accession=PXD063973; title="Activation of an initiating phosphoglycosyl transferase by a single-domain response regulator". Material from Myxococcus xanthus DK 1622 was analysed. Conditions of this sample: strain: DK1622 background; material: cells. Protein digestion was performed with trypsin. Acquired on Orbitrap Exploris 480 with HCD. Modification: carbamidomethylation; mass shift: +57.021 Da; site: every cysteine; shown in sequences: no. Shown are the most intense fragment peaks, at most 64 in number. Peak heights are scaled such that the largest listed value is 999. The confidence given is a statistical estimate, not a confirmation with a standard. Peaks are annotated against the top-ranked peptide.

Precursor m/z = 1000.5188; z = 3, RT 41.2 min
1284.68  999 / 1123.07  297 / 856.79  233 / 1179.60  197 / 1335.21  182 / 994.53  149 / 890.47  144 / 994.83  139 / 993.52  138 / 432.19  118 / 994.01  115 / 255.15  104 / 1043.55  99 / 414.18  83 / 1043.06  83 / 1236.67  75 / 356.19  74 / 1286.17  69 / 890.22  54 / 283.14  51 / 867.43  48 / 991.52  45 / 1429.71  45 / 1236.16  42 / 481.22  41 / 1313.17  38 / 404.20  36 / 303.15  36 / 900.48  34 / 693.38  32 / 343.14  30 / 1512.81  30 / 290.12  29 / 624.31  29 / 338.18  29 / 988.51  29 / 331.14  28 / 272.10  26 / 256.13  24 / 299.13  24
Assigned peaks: y12++ at 693.38 | y16++ at 900.48 | y18++ +GE at 993.52 | y19++ +V at 1043.06 | y20++ +C at 1123.07 | y21++ +I at 1179.60 | y22++ +I at 1236.16 | y23++ +P at 1284.68 | y24++ +T at 1335.21 | b4 at 331.14 | b5 +T at 432.19 | b5-H2O at 414.18 | b7-H2O at 624.31 | a4 at 303.15 | a5 at 404.20 | p-H2O+++ at 994.53 | p-NH3+++ at 994.83 | int GMT at 290.12
Putative peptide: AAGMTPIICVGETLAEREANQTLAVVER (confidence 0.90)
Modified residues: only the fixed ones
Chemical formula: C126H215N37O43S2
Calculated monoisotopic mass: 2998.5216 Da
Error: +4.3 ppm
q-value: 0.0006
Protein match: Triosephosphate isomerase (tpiA, Q1D8I9)
Residues whose order the peaks leave open: A1-M4, G11-E12, T13-E16, R17-R28